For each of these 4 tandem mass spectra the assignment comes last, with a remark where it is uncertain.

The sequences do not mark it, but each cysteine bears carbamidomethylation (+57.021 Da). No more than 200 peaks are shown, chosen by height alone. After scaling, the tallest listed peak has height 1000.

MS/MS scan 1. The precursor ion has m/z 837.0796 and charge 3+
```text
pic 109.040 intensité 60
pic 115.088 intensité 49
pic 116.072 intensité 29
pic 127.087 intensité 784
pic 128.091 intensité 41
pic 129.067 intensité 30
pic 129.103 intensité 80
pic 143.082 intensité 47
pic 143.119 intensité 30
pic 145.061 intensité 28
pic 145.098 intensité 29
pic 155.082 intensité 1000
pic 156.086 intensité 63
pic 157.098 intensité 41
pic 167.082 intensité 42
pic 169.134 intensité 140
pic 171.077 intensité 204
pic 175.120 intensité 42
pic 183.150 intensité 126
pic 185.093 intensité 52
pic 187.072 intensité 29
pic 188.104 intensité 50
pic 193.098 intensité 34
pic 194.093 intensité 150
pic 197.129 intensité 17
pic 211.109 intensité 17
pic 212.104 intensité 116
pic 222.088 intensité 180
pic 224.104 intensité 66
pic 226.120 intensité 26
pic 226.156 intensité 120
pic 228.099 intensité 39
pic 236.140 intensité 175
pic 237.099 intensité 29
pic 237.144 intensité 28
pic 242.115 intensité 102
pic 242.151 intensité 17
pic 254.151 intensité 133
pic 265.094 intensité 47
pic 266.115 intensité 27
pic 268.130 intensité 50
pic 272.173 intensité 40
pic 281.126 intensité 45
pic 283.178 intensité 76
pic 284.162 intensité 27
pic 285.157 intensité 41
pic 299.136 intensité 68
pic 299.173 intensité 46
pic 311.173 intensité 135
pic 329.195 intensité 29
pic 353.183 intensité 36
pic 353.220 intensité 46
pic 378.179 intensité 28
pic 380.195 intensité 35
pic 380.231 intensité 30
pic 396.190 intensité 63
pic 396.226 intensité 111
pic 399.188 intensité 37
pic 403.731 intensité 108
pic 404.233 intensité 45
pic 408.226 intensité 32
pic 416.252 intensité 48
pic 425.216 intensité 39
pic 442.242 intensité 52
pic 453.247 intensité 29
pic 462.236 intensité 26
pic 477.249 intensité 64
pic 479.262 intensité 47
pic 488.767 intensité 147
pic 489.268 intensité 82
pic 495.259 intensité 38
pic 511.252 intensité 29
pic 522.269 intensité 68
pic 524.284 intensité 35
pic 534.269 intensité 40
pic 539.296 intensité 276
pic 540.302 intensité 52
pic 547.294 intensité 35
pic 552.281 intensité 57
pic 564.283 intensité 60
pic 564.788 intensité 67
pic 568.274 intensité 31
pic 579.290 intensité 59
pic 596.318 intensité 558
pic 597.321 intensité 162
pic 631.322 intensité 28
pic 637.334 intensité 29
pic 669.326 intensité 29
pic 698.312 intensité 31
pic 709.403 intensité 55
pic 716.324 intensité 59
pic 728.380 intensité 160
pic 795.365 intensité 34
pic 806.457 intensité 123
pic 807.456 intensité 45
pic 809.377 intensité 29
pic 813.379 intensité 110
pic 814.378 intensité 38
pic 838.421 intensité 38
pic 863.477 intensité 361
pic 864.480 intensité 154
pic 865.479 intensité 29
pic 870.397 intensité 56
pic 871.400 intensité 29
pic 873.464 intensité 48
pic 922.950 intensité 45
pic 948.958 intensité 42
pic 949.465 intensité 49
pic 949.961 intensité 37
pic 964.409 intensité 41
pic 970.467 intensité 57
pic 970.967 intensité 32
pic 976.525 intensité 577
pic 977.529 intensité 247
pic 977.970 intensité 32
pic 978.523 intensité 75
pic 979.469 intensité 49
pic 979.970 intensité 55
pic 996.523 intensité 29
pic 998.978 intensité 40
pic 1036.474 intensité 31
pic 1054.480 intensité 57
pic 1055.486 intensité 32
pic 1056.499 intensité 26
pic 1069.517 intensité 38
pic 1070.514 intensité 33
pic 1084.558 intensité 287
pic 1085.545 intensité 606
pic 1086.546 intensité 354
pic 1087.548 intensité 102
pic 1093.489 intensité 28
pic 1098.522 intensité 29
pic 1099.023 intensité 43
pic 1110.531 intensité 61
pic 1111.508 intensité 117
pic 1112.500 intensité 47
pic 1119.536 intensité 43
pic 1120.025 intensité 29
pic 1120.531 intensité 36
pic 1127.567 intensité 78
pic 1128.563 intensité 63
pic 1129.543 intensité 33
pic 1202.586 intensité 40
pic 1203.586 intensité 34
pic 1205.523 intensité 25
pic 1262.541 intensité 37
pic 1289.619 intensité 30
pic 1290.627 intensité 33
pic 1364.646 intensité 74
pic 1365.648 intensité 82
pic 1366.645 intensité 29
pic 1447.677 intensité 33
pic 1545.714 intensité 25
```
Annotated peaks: no assignments
Call: unidentified
Neutral mass: 2508.217 Da

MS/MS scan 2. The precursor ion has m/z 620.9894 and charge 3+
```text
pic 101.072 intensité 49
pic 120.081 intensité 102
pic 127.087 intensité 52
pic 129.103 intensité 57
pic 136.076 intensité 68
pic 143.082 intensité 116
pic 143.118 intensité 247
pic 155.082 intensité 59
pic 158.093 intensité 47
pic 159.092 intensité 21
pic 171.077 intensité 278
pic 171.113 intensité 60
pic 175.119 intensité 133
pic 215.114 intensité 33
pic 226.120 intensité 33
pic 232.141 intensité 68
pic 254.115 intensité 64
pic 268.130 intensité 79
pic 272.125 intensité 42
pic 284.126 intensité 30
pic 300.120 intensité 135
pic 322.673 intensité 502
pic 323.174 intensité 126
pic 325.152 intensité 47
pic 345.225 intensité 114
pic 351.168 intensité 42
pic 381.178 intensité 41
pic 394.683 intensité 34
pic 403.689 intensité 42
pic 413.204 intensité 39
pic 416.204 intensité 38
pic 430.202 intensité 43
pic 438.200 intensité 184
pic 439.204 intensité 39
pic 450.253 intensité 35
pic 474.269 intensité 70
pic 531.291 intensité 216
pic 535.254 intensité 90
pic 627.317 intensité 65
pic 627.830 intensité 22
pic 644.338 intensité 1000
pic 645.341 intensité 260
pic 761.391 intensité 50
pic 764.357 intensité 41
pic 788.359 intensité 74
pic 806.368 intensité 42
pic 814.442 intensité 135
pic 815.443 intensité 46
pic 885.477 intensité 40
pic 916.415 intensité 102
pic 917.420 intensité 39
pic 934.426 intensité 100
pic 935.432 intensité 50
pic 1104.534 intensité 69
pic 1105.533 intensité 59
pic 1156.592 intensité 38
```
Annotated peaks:
127.087,int GP-CO
143.082,int P[+15.9949]G-CO
143.118,a2
155.082,int GP
158.093,y1-NH3
171.077,int P[+15.9949]G
171.113,b2
175.119,y1
215.114,y2-NH3
232.141,y2
254.115,int P[+15.9949]GT-H2O
268.130,int P[+15.9949]GP
272.125,int P[+15.9949]GT
300.120,int P[+15.9949]GE
322.673,y6(2+)
323.174,y6(2+) iso1
325.152,int GPP[+15.9949]G
345.225,y3
381.178,int P[+15.9949]GPP[+15.9949]
413.204,int LP[+15.9949]GE
438.200,int P[+15.9949]GPP[+15.9949]G
439.204,int P[+15.9949]GPP[+15.9949]G iso1
474.269,y4
531.291,y5
535.254,int P[+15.9949]GPP[+15.9949]GP
627.317,y6-NH3
644.338,y6
645.341,y6 iso1
814.442,y8
815.443,y8 iso1
885.477,y9
1104.534,b13
1105.533,b13 iso1
1156.592,y12
Call: GIP[+15.9949]GPP[+15.9949]GPP[+15.9949]GTAGLP[+15.9949]GELGR
P(correct): 0.55
Alternatives: another sequence or form [0.45]
Neutral mass: 1859.946 Da

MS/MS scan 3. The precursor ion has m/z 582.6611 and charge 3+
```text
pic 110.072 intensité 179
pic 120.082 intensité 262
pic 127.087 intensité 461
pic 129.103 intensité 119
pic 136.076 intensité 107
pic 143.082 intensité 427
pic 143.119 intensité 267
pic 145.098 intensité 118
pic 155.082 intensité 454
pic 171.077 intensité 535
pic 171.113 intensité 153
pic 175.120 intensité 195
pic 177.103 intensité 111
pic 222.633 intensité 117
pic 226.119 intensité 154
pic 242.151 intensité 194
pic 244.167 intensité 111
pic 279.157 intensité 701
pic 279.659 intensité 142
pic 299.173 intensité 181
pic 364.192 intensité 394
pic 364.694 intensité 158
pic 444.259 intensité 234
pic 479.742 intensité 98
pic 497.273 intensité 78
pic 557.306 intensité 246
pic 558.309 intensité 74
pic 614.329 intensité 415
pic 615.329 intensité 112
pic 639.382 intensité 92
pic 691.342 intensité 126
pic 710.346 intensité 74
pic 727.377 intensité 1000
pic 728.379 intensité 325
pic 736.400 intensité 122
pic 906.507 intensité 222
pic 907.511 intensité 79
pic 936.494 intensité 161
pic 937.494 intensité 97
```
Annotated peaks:
127.087,int GP-CO
143.082,int GP[+15.9949]-CO
143.119,a2
155.082,int GP
171.077,int GP[+15.9949]
171.113,b2
175.120,y1
222.633,y4(2+)
242.151,int P[+15.9949]K
279.157,y5(2+)
279.659,y5(2+) iso1
299.173,int GP[+15.9949]K
364.192,y7(2+)
364.694,y7(2+) iso1
444.259,y4
557.306,y5
558.309,y5 iso1
614.329,y6
615.329,y6 iso1
639.382,b7
710.346,y7-NH3
727.377,y7
728.379,y7 iso1
906.507,b10
907.511,b10 iso1
Call: GLLGP[+15.9949]KGPP[+15.9949]GIP[+15.9949]GP[+15.9949]P[+15.9949]GVR
P(correct): 0.35
Alternatives: another sequence or form [0.65]
Neutral mass: 1744.961 Da

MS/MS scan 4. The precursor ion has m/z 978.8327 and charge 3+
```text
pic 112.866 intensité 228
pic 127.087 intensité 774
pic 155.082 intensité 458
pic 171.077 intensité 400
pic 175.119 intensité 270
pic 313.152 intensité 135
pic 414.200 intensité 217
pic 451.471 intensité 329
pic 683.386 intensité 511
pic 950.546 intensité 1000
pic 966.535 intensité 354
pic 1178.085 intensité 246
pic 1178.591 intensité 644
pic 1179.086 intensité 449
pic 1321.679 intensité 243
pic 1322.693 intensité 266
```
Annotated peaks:
127.087,a2
155.082,b2
171.077,int P[+15.9949]G
175.119,y1
313.152,b4
414.200,int P[+15.9949]GDK
683.386,y7
950.546,y10
1178.085,y26(2+)
1178.591,y26(2+) iso1
1179.086,y26(2+) iso2
1321.679,y15
1322.693,y15 iso1
Call: GPTGPIGPP[+15.9949]GPAGQP[+15.9949]GDKGEGGAPGLP[+15.9949]GIAGPR
P(correct): 0.25
Alternatives: another sequence or form [0.75]
Neutral mass: 2933.476 Da

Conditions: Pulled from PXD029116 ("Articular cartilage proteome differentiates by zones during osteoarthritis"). Organism: Homo sapiens. Digestion: trypsin. Spectra from Q Exactive.